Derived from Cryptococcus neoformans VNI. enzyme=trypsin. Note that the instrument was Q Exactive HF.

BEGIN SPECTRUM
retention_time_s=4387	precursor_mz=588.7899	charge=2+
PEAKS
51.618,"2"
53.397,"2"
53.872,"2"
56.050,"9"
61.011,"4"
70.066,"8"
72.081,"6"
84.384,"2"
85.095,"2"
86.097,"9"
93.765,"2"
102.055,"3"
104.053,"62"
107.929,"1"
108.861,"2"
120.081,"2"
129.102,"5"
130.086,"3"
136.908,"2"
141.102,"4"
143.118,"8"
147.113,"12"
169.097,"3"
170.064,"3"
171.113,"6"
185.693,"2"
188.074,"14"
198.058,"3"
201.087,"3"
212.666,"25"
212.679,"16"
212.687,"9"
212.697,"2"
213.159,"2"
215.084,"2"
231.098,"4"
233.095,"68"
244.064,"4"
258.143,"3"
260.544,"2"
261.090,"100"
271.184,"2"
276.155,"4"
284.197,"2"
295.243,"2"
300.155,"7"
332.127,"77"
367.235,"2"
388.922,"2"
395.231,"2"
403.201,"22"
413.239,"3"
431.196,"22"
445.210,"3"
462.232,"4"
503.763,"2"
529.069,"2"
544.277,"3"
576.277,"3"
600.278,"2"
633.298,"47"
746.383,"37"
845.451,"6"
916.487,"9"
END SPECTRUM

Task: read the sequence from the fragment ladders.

Charge 2+ and m/z 588.7899 put the neutral mass of the precursor at 1175.565 Da.

y series, read from the C-terminus, starting from water plus a proton (19.018):
y1 147.113: +128.095 = K
y2 276.155: +129.042 = E
y3 462.232: +186.077 = W
y4 576.277: +114.045 = N
y5 633.298: +57.021 = G
y6 746.383: +113.085 = L/I
y7 845.451: +99.068 = V
y8 916.487: +71.036 = A
From the last y ion to the whole peptide (MH+): 260.09 = tentatively E + M, order unknown

The b-ion series, read from the N-terminus, with a start of 1.007 (one proton):
b2 261.090: +260.083 = tentatively E + M, order unknown
b3 332.127: +71.037 = A
b4 431.196: +99.069 = V
b5 544.277: +113.081 = L/I

That gives [260.083 Da]AVLGNWEK; these steps do not settle the rest. Each L may be isoleucine.

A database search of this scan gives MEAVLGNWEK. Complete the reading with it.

ME weighs 260.083, for the gap of 260.083.
The whole peptide comes to 1175.564 Da, against 1175.565 measured.

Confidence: 0.99
Assignments: 72.081 (V immonium) | 86.097 (L/I immonium) | 102.055 (E immonium) | 104.053 (M immonium) | 129.102 (y(1)-H2O) | 130.086 (y(1)-NH3) | 143.118 (internal AV-CO) | 147.113 (y(1)) | 171.113 (internal AV) | 201.087 (internal EA) | 213.159 (internal VL) | 233.095 (a(2)) | 258.143 (y(2)-H2O) | 261.090 (b(2)) | 276.155 (y(2)) | 284.197 (internal AVL) | 300.155 (internal EAV) | 332.127 (b(3)) | 403.201 (a(4)) | 413.239 (internal EAVL) | 431.196 (b(4)) | 445.210 (y(3)-NH3) | 462.232 (y(3)) | 544.277 (b(5)) | 576.277 (y(4)) | 633.298 (y(5)) | 746.383 (y(6)) | 845.451 (y(7)) | 916.487 (y(8))